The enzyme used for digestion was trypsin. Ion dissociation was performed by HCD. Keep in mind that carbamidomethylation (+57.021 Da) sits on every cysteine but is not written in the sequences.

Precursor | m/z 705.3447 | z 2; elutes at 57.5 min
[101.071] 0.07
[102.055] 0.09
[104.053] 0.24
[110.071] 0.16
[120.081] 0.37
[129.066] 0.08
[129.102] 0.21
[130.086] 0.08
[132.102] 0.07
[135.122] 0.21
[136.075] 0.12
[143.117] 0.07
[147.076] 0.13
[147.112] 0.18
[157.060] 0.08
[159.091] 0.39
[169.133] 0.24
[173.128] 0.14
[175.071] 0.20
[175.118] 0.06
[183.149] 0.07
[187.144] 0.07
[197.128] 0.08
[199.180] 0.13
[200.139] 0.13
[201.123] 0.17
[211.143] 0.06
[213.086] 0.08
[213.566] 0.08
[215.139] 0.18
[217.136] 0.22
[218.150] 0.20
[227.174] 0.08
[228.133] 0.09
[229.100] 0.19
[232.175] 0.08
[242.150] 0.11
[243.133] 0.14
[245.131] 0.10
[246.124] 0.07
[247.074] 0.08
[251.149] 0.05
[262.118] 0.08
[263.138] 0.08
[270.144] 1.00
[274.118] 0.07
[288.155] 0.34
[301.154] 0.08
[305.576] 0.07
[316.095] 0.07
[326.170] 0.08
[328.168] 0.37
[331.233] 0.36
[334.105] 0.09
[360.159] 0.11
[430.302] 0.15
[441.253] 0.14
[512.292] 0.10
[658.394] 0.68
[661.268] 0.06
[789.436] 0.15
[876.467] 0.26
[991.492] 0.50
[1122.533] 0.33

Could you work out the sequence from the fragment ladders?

The precursor m/z of 705.3447 at charge 2+ translates to a neutral mass of 1408.675 Da.

Stepping through the y ions from the C-terminus, beginning from water plus a proton (19.018):
y1 147.112: +128.094 = K
y2 218.150: +71.038 = A
y3 331.233: +113.083 = L/I
y4 430.302: +99.069 = V
y6 658.394: +228.092 = tentatively D + L/I, or E + V, or M + P, or N + N, order unknown
y7 789.436: +131.042 = M
y8 876.467: +87.031 = S
y9 991.492: +115.025 = D
y10 1122.533: +131.041 = M
MH+ - last y ion: 287.15 = tentatively M + R, order unknown

The b-ion series, read from the N-terminus, with a start of 1.007 (one proton):
b2 175.071: +174.064 = perhaps S + S
b3 288.155: +113.084 = L/I

So far the sequence reads <174.064>LMDSM<228.092>VLAK, with masses in place of the unread parts. Mass does not tell L from I, so L stands for either.

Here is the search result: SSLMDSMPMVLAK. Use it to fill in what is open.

174.064: SS, 174.064 by calculation
228.092: PM, 228.093 by calculation
Whole peptide: calculated 1408.676 Da, measured 1408.675.

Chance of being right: 0.99
Peak assignments: b3-H2O = 270.144; y6 = 658.394; y9 = 991.492; PMV internal = 328.168; y3 = 331.233; b3 = 288.155; y10 = 1122.533; y8 = 876.467; imm(M) = 104.053; LM-CO internal = 217.136; y1-H2O = 129.102; b2 = 175.071; y2 = 218.150; MP internal = 229.100; y1 = 147.112; y2-NH3 = 201.123; y7 = 789.436; y4 = 430.302; PMVL internal = 441.253; a2 = 147.076; y2-H2O = 200.139; LMD internal = 360.159; LM internal = 245.131; PMVLA internal = 512.292; MDS internal = 334.105; y1-NH3 = 130.086; MD internal = 247.074; b2-H2O = 157.060; MDS-H2O internal = 316.095